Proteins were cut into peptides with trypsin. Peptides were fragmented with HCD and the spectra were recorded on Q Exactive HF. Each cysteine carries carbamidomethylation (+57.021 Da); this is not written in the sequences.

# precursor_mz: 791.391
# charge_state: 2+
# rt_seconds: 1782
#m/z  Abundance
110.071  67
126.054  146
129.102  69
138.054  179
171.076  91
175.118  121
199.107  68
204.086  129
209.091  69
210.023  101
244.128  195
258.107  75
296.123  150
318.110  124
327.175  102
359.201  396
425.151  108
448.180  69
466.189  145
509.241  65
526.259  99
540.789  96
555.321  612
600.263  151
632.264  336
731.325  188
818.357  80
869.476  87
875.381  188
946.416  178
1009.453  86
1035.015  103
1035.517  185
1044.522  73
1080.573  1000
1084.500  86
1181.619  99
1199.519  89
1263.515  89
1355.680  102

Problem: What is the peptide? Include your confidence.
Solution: EPSSTPNSNIPVPSR
Confidence: confident
Also possible: none close

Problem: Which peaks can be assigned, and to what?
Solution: 1080.573 [y10], 555.321 [y5], 359.201 [y3], 296.123 [b3-H2O], 175.118 [y1], 1355.680 [y13], 526.259 [internal PNSNI], 1181.619 [y11], 540.789 [y10(2+)], 869.476 [y8], 1009.453 [b10-H2O], 209.091 [b2-H2O], 199.107 [a2]